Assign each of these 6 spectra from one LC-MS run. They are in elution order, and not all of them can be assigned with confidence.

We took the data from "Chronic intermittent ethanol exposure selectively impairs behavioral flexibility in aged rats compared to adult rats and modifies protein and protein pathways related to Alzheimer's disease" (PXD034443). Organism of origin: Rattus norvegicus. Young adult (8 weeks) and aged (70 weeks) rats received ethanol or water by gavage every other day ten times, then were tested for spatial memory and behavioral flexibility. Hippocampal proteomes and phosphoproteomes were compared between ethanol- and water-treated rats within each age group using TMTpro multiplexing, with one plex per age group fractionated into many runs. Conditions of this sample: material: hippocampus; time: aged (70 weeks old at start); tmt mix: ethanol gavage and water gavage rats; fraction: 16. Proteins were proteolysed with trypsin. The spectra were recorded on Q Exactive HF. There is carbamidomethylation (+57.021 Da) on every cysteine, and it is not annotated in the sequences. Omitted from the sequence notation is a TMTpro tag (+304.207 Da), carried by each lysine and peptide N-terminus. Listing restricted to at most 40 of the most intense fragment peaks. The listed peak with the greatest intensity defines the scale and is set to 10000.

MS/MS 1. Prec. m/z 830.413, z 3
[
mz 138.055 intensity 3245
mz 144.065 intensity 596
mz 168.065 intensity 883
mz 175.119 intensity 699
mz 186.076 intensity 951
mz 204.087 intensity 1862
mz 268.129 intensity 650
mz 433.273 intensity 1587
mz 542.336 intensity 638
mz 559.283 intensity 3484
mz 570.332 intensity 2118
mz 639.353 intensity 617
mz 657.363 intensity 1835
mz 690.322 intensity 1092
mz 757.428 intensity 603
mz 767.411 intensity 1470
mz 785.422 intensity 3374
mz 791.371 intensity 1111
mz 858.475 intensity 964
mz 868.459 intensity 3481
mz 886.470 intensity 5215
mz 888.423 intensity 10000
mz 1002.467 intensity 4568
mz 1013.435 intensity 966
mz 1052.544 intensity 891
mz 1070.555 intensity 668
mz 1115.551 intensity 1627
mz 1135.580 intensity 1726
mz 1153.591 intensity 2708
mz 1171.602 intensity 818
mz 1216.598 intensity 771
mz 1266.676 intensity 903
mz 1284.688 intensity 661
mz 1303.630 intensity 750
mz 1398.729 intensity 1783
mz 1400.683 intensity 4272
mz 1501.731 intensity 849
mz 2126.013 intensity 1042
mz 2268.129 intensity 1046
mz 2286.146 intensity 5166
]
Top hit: QHSQTPSTLNPTMPASER + O-linked sugar of composition HexNAc1 (+203.079 Da) (site open) (90%)
Interpreted peaks:
[
mz 138.055 intensity 3245 <HexNAc fragment>
mz 144.065 intensity 596 <HexNAc fragment>
mz 168.065 intensity 883 <HexNAc-2H2O>
mz 175.119 intensity 699 <y1>
mz 186.076 intensity 951 <HexNAc-H2O>
mz 204.087 intensity 1862 <HexNAc>
mz 268.129 intensity 650 <?>
mz 433.273 intensity 1587 <b1>
mz 542.336 intensity 638 <a2>
mz 559.283 intensity 3484 <y5>
mz 570.332 intensity 2118 <b2>
mz 639.353 intensity 617 <b3-H2O>
mz 657.363 intensity 1835 <b3>
mz 690.322 intensity 1092 <y6>
mz 757.428 intensity 603 <a4>
mz 767.411 intensity 1470 <b4-H2O>
mz 785.422 intensity 3374 <b4>
mz 791.371 intensity 1111 <y7>
mz 858.475 intensity 964 <a5>
mz 868.459 intensity 3481 <b5-H2O>
mz 886.470 intensity 5215 <b5>
mz 888.423 intensity 10000 <y8>
mz 1002.467 intensity 4568 <y9>
mz 1013.435 intensity 966 <?>
mz 1052.544 intensity 891 <b7-H2O>
mz 1070.555 intensity 668 <b7>
mz 1115.551 intensity 1627 <y10>
mz 1135.580 intensity 1726 <?>
mz 1153.591 intensity 2708 <b8-H2O>
mz 1171.602 intensity 818 <b8>
mz 1216.598 intensity 771 <y11>
mz 1266.676 intensity 903 <b9-H2O>
mz 1284.688 intensity 661 <b9>
mz 1303.630 intensity 750 <y12>
mz 1398.729 intensity 1783 <b10>
mz 1400.683 intensity 4272 <y13>
mz 1501.731 intensity 849 <y14>
mz 2126.013 intensity 1042 <?>
mz 2268.129 intensity 1046 <?>
mz 2286.146 intensity 5166 <Y0>
]

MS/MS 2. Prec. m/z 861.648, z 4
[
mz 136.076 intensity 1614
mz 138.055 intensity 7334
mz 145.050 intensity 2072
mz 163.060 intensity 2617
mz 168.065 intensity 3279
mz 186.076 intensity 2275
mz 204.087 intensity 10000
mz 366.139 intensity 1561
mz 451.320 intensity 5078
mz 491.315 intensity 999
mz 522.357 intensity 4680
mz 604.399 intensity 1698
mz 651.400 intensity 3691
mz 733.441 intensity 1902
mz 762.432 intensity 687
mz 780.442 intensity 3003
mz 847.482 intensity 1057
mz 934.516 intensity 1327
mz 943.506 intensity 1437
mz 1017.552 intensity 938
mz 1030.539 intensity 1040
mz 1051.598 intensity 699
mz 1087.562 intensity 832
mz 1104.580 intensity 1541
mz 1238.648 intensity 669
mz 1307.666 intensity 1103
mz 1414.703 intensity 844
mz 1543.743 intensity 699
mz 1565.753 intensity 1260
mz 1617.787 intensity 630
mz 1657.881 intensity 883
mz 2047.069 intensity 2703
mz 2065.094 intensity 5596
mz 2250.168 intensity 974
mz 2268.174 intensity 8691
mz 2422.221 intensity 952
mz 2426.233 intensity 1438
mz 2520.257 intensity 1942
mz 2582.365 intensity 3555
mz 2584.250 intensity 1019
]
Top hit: SVLEN[+1378.4757]STSYEEAK (90%)
Protein's organism: Rattus norvegicus
Interpreted peaks:
[
mz 136.076 intensity 1614 <imm(Y)>
mz 138.055 intensity 7334 <HexNAc fragment>
mz 145.050 intensity 2072 <?>
mz 163.060 intensity 2617 <?>
mz 168.065 intensity 3279 <HexNAc-2H2O>
mz 186.076 intensity 2275 <HexNAc-H2O>
mz 204.087 intensity 10000 <HexNAc>
mz 366.139 intensity 1561 <HexHexNAc>
mz 451.320 intensity 5078 <y1>
mz 491.315 intensity 999 <b2>
mz 522.357 intensity 4680 <y2>
mz 604.399 intensity 1698 <b3>
mz 651.400 intensity 3691 <y3>
mz 733.441 intensity 1902 <b4>
mz 762.432 intensity 687 <y4-H2O>
mz 780.442 intensity 3003 <y4>
mz 847.482 intensity 1057 <b5>
mz 934.516 intensity 1327 <b6>
mz 943.506 intensity 1437 <y5>
mz 1017.552 intensity 938 <b7-H2O>
mz 1030.539 intensity 1040 <y6>
mz 1051.598 intensity 699 <?>
mz 1087.562 intensity 832 <?>
mz 1104.580 intensity 1541 <b8-H2O>
mz 1238.648 intensity 669 <?>
mz 1307.666 intensity 1103 <?>
mz 1414.703 intensity 844 <b10>
mz 1543.743 intensity 699 <b11>
mz 1565.753 intensity 1260 <?>
mz 1617.787 intensity 630 <?>
mz 1657.881 intensity 883 <?>
mz 2047.069 intensity 2703 <?>
mz 2065.094 intensity 5596 <Y0>
mz 2250.168 intensity 974 <?>
mz 2268.174 intensity 8691 <Y1>
mz 2422.221 intensity 952 <?>
mz 2426.233 intensity 1438 <?>
mz 2520.257 intensity 1942 <?>
mz 2582.365 intensity 3555 <?>
mz 2584.250 intensity 1019 <?>
]

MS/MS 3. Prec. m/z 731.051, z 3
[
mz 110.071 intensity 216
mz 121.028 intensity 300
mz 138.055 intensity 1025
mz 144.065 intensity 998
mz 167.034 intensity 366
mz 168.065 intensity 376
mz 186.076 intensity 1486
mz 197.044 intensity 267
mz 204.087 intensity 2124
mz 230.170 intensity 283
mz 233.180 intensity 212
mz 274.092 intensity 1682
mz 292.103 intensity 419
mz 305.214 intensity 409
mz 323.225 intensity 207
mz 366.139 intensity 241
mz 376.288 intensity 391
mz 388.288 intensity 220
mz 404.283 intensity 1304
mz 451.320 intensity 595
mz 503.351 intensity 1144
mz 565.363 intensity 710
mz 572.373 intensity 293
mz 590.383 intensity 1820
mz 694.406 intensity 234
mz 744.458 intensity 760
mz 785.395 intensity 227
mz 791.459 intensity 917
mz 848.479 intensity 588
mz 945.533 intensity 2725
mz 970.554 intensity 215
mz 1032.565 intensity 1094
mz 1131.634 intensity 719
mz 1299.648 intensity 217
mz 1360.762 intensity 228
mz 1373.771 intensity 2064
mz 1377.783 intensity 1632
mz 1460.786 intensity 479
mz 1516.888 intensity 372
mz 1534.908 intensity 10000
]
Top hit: VVS[+656.2276]PGPENK (90%)
Protein's organism: Rattus norvegicus
Interpreted peaks:
[
mz 110.071 intensity 216 <?>
mz 121.028 intensity 300 <?>
mz 138.055 intensity 1025 <HexNAc fragment>
mz 144.065 intensity 998 <HexNAc fragment>
mz 167.034 intensity 366 <?>
mz 168.065 intensity 376 <HexNAc-2H2O>
mz 186.076 intensity 1486 <HexNAc-H2O>
mz 197.044 intensity 267 <?>
mz 204.087 intensity 2124 <HexNAc>
mz 230.170 intensity 283 <?>
mz 233.180 intensity 212 <?>
mz 274.092 intensity 1682 <NeuAc-H2O>
mz 292.103 intensity 419 <NeuAc>
mz 305.214 intensity 409 <intact tag>
mz 323.225 intensity 207 <?>
mz 366.139 intensity 241 <HexHexNAc>
mz 376.288 intensity 391 <a1>
mz 388.288 intensity 220 <?>
mz 404.283 intensity 1304 <b1>
mz 451.320 intensity 595 <y1>
mz 503.351 intensity 1144 <b2>
mz 565.363 intensity 710 <y2>
mz 572.373 intensity 293 <b3-H2O>
mz 590.383 intensity 1820 <b3>
mz 694.406 intensity 234 <y3>
mz 744.458 intensity 760 <b5>
mz 785.395 intensity 227 <?>
mz 791.459 intensity 917 <y4>
mz 848.479 intensity 588 <y5>
mz 945.533 intensity 2725 <y6>
mz 970.554 intensity 215 <b7>
mz 1032.565 intensity 1094 <y7>
mz 1131.634 intensity 719 <y8>
mz 1299.648 intensity 217 <?>
mz 1360.762 intensity 228 <?>
mz 1373.771 intensity 2064 <?>
mz 1377.783 intensity 1632 <?>
mz 1460.786 intensity 479 <?>
mz 1516.888 intensity 372 <?>
mz 1534.908 intensity 10000 <Y0>
]

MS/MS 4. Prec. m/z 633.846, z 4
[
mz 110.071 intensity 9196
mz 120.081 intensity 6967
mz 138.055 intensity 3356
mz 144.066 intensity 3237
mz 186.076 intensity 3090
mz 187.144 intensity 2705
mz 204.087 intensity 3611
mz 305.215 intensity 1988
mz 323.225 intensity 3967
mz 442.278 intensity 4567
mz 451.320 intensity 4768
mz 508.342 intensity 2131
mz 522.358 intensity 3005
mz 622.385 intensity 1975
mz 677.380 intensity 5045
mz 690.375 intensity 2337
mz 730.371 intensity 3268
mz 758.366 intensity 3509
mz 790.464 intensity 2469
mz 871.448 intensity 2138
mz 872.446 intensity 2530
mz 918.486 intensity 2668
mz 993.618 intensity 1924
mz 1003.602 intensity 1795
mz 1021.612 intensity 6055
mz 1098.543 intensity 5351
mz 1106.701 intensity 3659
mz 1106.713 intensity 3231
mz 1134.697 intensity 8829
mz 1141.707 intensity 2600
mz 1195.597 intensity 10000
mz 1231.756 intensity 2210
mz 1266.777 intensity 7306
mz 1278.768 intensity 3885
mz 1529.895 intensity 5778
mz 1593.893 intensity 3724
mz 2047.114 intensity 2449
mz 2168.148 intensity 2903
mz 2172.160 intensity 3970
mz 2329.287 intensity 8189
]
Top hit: not identified

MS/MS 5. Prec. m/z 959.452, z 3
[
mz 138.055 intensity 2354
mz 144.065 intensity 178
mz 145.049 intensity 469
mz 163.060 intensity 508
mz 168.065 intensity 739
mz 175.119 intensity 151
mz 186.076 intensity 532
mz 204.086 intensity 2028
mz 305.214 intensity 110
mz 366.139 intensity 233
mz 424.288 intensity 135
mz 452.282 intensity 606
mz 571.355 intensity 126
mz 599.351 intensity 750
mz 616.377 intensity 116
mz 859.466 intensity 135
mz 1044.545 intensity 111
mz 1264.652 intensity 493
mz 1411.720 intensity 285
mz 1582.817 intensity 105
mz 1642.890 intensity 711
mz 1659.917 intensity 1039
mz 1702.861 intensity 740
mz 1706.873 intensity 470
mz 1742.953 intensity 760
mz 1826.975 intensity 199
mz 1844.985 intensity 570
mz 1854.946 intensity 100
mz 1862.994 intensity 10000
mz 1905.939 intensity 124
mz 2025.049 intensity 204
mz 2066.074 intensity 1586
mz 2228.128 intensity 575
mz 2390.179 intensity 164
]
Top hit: FFPYAN[+1216.4229]GTLGIR (90%)
Interpreted peaks:
[
mz 138.055 intensity 2354 <HexNAc fragment>
mz 144.065 intensity 178 <HexNAc fragment>
mz 145.049 intensity 469 <?>
mz 163.060 intensity 508 <?>
mz 168.065 intensity 739 <HexNAc-2H2O>
mz 175.119 intensity 151 <y1>
mz 186.076 intensity 532 <HexNAc-H2O>
mz 204.086 intensity 2028 <HexNAc>
mz 305.214 intensity 110 <intact tag>
mz 366.139 intensity 233 <HexHexNAc>
mz 424.288 intensity 135 <a1>
mz 452.282 intensity 606 <b1>
mz 571.355 intensity 126 <a2>
mz 599.351 intensity 750 <b2>
mz 616.377 intensity 116 <y6>
mz 859.466 intensity 135 <b4>
mz 1044.545 intensity 111 <b6>
mz 1264.652 intensity 493 <?>
mz 1411.720 intensity 285 <?>
mz 1582.817 intensity 105 <?>
mz 1642.890 intensity 711 <?>
mz 1659.917 intensity 1039 <Y0>
mz 1702.861 intensity 740 <?>
mz 1706.873 intensity 470 <?>
mz 1742.953 intensity 760 <?>
mz 1826.975 intensity 199 <?>
mz 1844.985 intensity 570 <?>
mz 1854.946 intensity 100 <?>
mz 1862.994 intensity 10000 <Y1>
mz 1905.939 intensity 124 <?>
mz 2025.049 intensity 204 <?>
mz 2066.074 intensity 1586 <Y2>
mz 2228.128 intensity 575 <Y3>
mz 2390.179 intensity 164 <Y4>
]

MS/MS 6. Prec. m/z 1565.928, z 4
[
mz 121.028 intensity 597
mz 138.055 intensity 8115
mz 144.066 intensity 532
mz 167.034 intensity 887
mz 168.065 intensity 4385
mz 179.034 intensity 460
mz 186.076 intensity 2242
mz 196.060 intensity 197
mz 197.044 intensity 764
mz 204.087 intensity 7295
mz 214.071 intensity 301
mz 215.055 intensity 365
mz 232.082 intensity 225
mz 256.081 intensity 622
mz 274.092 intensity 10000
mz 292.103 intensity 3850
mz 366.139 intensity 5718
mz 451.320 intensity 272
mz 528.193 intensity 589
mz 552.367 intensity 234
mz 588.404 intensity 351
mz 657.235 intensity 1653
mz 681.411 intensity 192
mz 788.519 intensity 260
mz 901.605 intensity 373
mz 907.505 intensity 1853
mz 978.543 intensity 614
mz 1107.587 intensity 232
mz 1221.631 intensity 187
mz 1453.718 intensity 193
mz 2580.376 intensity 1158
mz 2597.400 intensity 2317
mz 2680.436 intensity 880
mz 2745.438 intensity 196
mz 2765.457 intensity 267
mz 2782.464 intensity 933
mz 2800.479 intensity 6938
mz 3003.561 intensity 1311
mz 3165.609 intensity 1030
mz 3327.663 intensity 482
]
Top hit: AVISLLNETMNEAPEETK plus an N-glycan near 3663 Da; its composition is open (90%)
Interpreted peaks:
[
mz 121.028 intensity 597 <?>
mz 138.055 intensity 8115 <HexNAc fragment>
mz 144.066 intensity 532 <HexNAc fragment>
mz 167.034 intensity 887 <?>
mz 168.065 intensity 4385 <HexNAc-2H2O>
mz 179.034 intensity 460 <?>
mz 186.076 intensity 2242 <HexNAc-H2O>
mz 196.060 intensity 197 <?>
mz 197.044 intensity 764 <?>
mz 204.087 intensity 7295 <HexNAc>
mz 214.071 intensity 301 <?>
mz 215.055 intensity 365 <?>
mz 232.082 intensity 225 <?>
mz 256.081 intensity 622 <?>
mz 274.092 intensity 10000 <NeuAc-H2O>
mz 292.103 intensity 3850 <NeuAc>
mz 366.139 intensity 5718 <HexHexNAc>
mz 451.320 intensity 272 <y1>
mz 528.193 intensity 589 <Hex2HexNAc>
mz 552.367 intensity 234 <y2>
mz 588.404 intensity 351 <b3>
mz 657.235 intensity 1653 <HexHexNAcNeuAc>
mz 681.411 intensity 192 <y3>
mz 788.519 intensity 260 <b5>
mz 901.605 intensity 373 <b6>
mz 907.505 intensity 1853 <y5>
mz 978.543 intensity 614 <y6>
mz 1107.587 intensity 232 <y7>
mz 1221.631 intensity 187 <y8>
mz 1453.718 intensity 193 <y10>
mz 2580.376 intensity 1158 <?>
mz 2597.400 intensity 2317 <Y0>
mz 2680.436 intensity 880 <?>
mz 2745.438 intensity 196 <?>
mz 2765.457 intensity 267 <?>
mz 2782.464 intensity 933 <?>
mz 2800.479 intensity 6938 <Y1>
mz 3003.561 intensity 1311 <Y2>
mz 3165.609 intensity 1030 <Y3>
mz 3327.663 intensity 482 <Y4>
]